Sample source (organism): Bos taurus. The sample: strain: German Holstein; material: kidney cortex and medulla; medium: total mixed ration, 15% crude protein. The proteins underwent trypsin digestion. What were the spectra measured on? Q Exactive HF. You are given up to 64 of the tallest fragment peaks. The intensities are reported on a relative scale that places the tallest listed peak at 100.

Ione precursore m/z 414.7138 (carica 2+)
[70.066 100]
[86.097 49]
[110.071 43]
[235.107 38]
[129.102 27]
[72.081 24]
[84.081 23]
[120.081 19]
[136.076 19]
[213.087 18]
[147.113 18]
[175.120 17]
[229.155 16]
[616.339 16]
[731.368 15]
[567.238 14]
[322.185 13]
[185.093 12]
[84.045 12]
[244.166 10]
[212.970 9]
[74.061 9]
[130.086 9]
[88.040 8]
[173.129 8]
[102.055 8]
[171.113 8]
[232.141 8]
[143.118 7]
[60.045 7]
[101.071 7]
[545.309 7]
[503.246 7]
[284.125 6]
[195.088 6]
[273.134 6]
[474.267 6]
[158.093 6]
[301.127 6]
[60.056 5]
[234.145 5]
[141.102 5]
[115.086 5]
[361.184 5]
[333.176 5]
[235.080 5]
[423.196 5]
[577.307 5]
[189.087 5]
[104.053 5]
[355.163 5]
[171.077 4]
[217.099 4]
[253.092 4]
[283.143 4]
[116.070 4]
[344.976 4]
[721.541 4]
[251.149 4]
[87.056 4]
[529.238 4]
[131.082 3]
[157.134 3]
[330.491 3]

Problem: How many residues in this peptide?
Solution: It has 8 residues.

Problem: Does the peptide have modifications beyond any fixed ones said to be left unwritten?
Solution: No, none to report.

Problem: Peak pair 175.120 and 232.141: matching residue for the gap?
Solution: The spacing comes out at 57.021. That corresponds to glycine (G), residue mass 57.021.

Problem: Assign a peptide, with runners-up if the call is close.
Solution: PDAAIEGR (99%)

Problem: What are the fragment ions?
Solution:
70.066	imm(P)
84.045	imm(E-H2O)
86.097	imm(L/I)
88.040	imm(D)
102.055	imm(E)
158.093	y(1)-NH3
175.120	y(1)
185.093	a(2)
213.087	b(2)
232.141	y(2)
284.125	b(3)
355.163	b(4)
361.184	y(3)
474.267	y(4)
545.309	y(5)
616.339	y(6)
731.368	y(7)

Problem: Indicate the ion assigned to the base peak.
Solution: The ion at m/z 70.066 is imm(P), corresponding to the immonium ion of proline.